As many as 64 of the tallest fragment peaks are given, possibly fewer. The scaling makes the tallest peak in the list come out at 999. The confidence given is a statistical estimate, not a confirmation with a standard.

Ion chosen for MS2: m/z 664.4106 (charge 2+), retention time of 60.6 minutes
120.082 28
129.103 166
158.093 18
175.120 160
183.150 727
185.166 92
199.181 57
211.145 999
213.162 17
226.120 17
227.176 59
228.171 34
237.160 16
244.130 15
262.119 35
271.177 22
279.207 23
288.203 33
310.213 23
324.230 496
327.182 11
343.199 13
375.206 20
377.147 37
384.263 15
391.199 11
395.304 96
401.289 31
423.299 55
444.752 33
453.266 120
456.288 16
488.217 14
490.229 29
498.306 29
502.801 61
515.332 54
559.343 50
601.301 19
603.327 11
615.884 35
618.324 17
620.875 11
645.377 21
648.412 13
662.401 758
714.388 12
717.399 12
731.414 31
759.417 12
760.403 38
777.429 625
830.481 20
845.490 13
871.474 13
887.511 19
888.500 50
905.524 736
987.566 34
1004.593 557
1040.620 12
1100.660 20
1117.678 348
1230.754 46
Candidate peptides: {"PLLVKDFNLLR": "near certain"}
Chemical formula: C63H106N16O15; Calculated monoisotopic mass: 1326.8024 Da; Mass error: +3.2 ppm; Protein: Beta-glucuronidase (GUSB, P08236); Species: Homo sapiens; Observed mass: 1326.807 Da; Order taken from the database: none
Fragment ions: [(211.145, "b2"), (662.401, "y5"), (905.524, "y7"), (183.150, "a2"), (777.429, "y6"), (1004.593, "y8"), (324.230, "b3"), (1117.678, "y9"), (175.120, "y1"), (453.266, "y7 2+"), (395.304, "a4"), (185.166, "int LV-CO"), (502.801, "y8 2+"), (227.176, "int LL"), (199.181, "int LL-CO"), (423.299, "b4"), (515.332, "y4"), (559.343, "y9 2+"), (888.500, "y7-NH3"), (1230.754, "y10"), (760.403, "y6-NH3"), (377.147, "int DFN"), (615.884, "y10 2+"), (262.119, "int FN"), (987.566, "y8-NH3"), (228.171, "int VK"), (444.752, "y7-NH3 2+"), (288.203, "y2"), (401.289, "y3"), (490.229, "int DFNL"), (498.306, "y4-NH3"), (120.082, "imm(F)"), (271.177, "y2-NH3"), (645.377, "y5-NH3"), (1100.660, "y9-NH3"), (375.206, "int FNL"), (887.511, "y7-H2O"), (158.093, "y1-NH3"), (213.162, "int LV"), (384.263, "y3-NH3"), (244.130, "int KD"), (648.412, "b6-H2O"), (343.199, "int VKD"), (759.417, "y6-H2O"), (1040.620, "b9"), (391.199, "int KDF")]

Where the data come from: Organism(s): Homo sapiens. Fragmentation | HCD.